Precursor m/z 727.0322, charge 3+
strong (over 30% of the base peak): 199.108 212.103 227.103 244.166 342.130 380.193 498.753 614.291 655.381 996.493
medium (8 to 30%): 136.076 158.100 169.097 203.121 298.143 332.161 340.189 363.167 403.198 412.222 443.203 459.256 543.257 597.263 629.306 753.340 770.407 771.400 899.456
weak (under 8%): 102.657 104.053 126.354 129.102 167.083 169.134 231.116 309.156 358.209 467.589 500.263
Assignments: 244.166 = y2; 358.209 = y3; 459.256 = y4; 655.381 = y6; 770.407 = y7; 899.456 = y8; 996.493 = y9; 498.753 = y9 2+; 231.116 = b2; 129.102 = y1-H2O; 203.121 = a2; 169.097 = internal PA; 199.108 = internal PE-CO; 212.103 = internal PN; 227.103 = internal PE; 298.143 = internal APE; 309.156 = internal PNP; 332.161 = internal PAY; 340.189 = internal PEL; 342.130 = internal PED; 380.193 = internal PNPA; 403.198 = internal PAYA; 412.222 = internal PVTN; 543.257 = internal PNPAY; 614.291 = internal PNPAYA; 104.053 = M immonium; 136.076 = Y immonium
Interpretation: MVPNPAYAPELPEDPVTNPK - highly likely
Modified residues: none
Elemental formula: C98H151N23O31S
Calculated monoisotopic mass: 2178.0667 Da
Precursor error: +3.7 ppm
Protein match: Lipoprotein (HMPREF9195_01444, A0AA87NQL0)
Order taken from the database: M1-V2, P3-L11, P15-V16, P19-K20

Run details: Experimental condition: material: cell pellet. Proteolysis: trypsin. MS/MS acquired on Q Exactive.